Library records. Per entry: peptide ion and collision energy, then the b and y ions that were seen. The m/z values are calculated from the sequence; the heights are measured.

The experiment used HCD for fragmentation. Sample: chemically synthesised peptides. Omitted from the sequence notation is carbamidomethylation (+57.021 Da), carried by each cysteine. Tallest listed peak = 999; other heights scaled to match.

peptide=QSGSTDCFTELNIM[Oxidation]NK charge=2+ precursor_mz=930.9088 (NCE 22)
(147.113 : 40) <y1>, (216.098 : 130) <b2>, (261.156 : 230) <y2>, (273.119 : 30) <b3>, (360.151 : 130) <b4>,
(408.191 : 719) <y3>, (461.199 : 70) <b5>, (521.275 : 370) <y4>, (576.226 : 290) <b6>, (635.318 : 999) <y5>,
(643.299 : 20) <y10(2+)>, (736.257 : 60) <b7>, (748.402 : 589) <y6>, (751.337 : 100) <y12(2+)>, (823.363 : 410) <y14(2+)>,
(866.879 : 170) <y15(2+)>, (877.445 : 679) <y7>, (883.325 : 80) <b8>, (978.492 : 779) <y8>, (984.373 : 70) <b9>,
(1113.415 : 160) <b10>, (1125.561 : 529) <y9>, (1226.499 : 210) <b11>, (1285.592 : 539) <y10>, (1340.542 : 130) <b12>,
(1400.618 : 390) <y11>, (1453.626 : 140) <b13>, (1501.666 : 220) <y12>, (1588.698 : 80) <y13>, (1600.662 : 30) <b14>,
(1645.720 : 160) <y14>

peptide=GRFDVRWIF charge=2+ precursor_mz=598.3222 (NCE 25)
(166.086 : 160) <y1>, (214.130 : 50) <b2>, (279.170 : 40) <y2>, (366.201 : 120) <b6(2+)>, (459.241 : 90) <b7(2+)>,
(476.225 : 999) <b4>, (515.783 : 440) <b8(2+)>, (720.419 : 989) <y5>, (731.395 : 40) <b6>, (982.515 : 150) <y7>

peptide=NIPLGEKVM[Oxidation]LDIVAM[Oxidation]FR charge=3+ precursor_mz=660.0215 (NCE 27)
(228.134 : 120) <b2>, (540.260 : 50) <y4>, (639.328 : 60) <y5>, (677.865 : 10) <y11(2+)>, (752.412 : 40) <y6>,
(770.897 : 180) <y13(2+)>, (827.439 : 80) <y14(2+)>, (867.439 : 30) <y7>, (875.965 : 999) <y15(2+)>, (980.523 : 10) <y8>,
(1127.559 : 10) <y9>, (1226.645 : 10) <b11>

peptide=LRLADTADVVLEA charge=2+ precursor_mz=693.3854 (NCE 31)
(219.098 : 140) <y2>, (332.182 : 120) <y3>, (371.216 : 20) <b7(2+)>, (428.730 : 220) <b8(2+)>, (454.314 : 20) <b4>,
(478.264 : 350) <b9(2+)>, (527.798 : 170) <b10(2+)>, (569.341 : 80) <b5>, (584.340 : 20) <b11(2+)>, (670.388 : 20) <b6>,
(741.425 : 40) <b7>, (856.452 : 649) <b8>, (955.521 : 829) <b9>, (1054.589 : 999) <b10>, (1167.673 : 320) <b11>

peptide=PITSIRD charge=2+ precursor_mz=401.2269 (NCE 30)
(134.045 : 50) <y1>, (211.144 : 130) <b2>, (290.146 : 20) <y2>, (312.192 : 20) <b3>, (334.708 : 10) <b6(2+)>,
(403.230 : 30) <y3>, (490.262 : 100) <y4>, (591.310 : 999) <y5>, (704.394 : 310) <y6>

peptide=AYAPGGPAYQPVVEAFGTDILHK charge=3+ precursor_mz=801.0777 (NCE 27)
(147.113 : 163) <y1>, (235.108 : 611) <b2>, (284.172 : 143) <y2>, (306.145 : 204) <b3>, (397.256 : 61) <y3>,
(460.219 : 41) <b5>, (465.756 : 184) <y8(2+)>, (501.274 : 61) <y9(2+)>, (517.241 : 41) <b6>, (615.330 : 122) <y11(2+)>,
(713.390 : 122) <y13(2+)>, (726.414 : 41) <y6>, (783.436 : 448) <y7>, (858.951 : 61) <y15(2+)>, (930.504 : 326) <y8>,
(942.996 : 306) <y17(2+)>, (971.507 : 143) <y18(2+)>, (976.452 : 61) <b10>, (1000.018 : 143) <y19(2+)>, (1001.541 : 224) <y9>,
(1048.544 : 999) <y20(2+)>, (1084.063 : 122) <y21(2+)>, (1130.584 : 204) <y10>, (1172.573 : 61) <b12>, (1229.652 : 204) <y11>,
(1425.774 : 163) <y13>